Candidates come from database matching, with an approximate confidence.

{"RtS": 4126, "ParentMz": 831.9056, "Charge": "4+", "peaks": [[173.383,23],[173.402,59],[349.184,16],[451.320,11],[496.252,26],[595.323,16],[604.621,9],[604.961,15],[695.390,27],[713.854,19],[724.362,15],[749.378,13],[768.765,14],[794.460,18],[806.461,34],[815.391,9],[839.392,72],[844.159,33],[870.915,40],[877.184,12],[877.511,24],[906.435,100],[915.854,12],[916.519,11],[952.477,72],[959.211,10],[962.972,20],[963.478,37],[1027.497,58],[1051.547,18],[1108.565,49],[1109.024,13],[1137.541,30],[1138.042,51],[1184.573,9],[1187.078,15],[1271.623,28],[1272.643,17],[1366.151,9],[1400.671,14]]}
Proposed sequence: IAHDTDRDFILEADQALEYGVIDEVFSSR, 0.99
Modifications: none
Chemical formula: C146H222N38O51
Monoisotopic mass: 3323.5946 Da
Precursor mass error: -0.4 ppm
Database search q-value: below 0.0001
Order not fixed by the main ion series: I1-D4, T5-I10, L11-E12, D14-Q15, S27-R29
Matched peaks: 349.18 [y3]; 496.25 [y4]; 595.32 [y5]; 604.62 [b16 3+]; 604.96 [b16 3+ M+1]; 713.85 [b12 2+]; 724.36 [y6]; 749.38 [b13 2+]; 839.39 [y7]; 870.92 [b15 2+]; 906.44 [b16 2+]; 952.48 [y8]; 962.97 [b17 2+]; 963.48 [y25 3+]; 1027.50 [b18 2+]; 1051.55 [y9]; 1108.57 [y10]; 1109.02 [b19 2+]; 1137.54 [b20 2+]; 1138.04 [b20 2+ M+1]; 1184.57 [b10]; 1187.08 [b21 2+]; 1271.62 [y11]; 1400.67 [y12]

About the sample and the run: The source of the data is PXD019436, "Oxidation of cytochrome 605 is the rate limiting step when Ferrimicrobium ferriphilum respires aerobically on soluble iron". The sample was taken from Ferrimicrobium acidiphilum DSM 19497. Sample details: run type: fraction series; strain: DSM 19497; material: cells; fraction: basic reverse phase fraction 01. Digestion: trypsin. Run on Orbitrap Fusion, fragmented with HCD.